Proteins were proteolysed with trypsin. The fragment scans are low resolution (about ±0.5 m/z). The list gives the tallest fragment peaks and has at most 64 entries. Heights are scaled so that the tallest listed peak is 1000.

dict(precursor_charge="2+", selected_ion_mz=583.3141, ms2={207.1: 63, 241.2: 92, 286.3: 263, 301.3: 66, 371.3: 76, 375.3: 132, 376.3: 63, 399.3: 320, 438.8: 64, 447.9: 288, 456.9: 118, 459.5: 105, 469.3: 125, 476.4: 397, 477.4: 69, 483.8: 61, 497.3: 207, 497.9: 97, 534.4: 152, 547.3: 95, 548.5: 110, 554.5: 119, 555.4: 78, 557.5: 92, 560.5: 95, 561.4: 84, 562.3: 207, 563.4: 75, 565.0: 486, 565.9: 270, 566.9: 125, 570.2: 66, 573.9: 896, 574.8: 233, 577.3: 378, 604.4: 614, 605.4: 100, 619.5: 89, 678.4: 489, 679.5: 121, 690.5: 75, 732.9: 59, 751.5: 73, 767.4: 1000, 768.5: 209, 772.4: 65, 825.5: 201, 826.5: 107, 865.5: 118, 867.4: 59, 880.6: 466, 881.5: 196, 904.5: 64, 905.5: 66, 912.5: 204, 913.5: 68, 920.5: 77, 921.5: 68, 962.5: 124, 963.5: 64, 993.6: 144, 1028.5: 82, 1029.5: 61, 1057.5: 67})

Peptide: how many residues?
Its length is 12 residues.

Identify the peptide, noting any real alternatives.
* TAIIYGANASGK (0.99)

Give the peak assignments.
b(3) 286.3
a(4) 371.3
y(8)-18^2+ 375.3
b(4) 399.3
y(5) 476.4
y(5) isotope 477.4
y(10)^2+ 497.3
a(5) 534.4
y(6) 547.3
b(5) 562.3
b(5) isotope 563.4
p-18^2+ 573.9
y(7) 604.4
y(7) isotope 605.4
b(6) 619.5
b(7) 690.5
y(8) 767.4
y(8) isotope 768.5
y(9) 880.6
y(9) isotope 881.5
b(10) 962.5
b(10) isotope 963.5
y(10) 993.6

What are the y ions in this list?
y5, y6, y7, y8, y9 and y10.

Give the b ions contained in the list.
b3, b4, b5, b6, b7 and b10.